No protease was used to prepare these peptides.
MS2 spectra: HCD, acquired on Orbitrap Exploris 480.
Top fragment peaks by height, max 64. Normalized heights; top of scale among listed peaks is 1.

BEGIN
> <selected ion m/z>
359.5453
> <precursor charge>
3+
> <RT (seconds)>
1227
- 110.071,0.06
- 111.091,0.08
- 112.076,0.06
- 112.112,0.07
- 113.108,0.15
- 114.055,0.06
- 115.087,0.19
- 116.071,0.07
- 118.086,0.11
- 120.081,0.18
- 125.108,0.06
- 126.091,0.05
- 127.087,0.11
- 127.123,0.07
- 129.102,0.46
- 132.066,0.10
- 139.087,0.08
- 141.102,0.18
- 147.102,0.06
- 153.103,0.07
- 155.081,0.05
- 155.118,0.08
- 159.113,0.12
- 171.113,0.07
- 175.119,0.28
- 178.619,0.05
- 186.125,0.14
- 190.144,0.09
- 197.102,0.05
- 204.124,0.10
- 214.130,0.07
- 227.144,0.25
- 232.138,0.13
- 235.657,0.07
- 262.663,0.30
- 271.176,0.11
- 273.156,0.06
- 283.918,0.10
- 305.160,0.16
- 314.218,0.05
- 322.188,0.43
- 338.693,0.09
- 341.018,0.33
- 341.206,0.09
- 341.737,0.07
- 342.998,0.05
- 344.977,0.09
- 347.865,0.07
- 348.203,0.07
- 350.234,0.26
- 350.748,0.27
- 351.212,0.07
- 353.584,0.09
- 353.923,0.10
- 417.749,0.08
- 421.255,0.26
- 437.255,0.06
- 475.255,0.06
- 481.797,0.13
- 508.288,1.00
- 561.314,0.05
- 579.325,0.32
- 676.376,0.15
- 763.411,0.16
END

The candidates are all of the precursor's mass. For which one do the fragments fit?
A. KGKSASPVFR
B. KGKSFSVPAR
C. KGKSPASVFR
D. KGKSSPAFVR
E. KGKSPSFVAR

(C)

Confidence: almost certain, 99%
Peaks accounted for:
- immonium F, 120.081
- y1, 175.119
- b2, 186.125
- internal GKS, 273.156
- y2-NH3, 305.160
- b3, 314.218
- y2, 322.188
- y6²⁺, 338.693
- y3, 421.255
- y8-H2O²⁺, 437.255
- y4, 508.288
- y5-H2O, 561.314
- y5, 579.325
- y6, 676.376
- y7, 763.411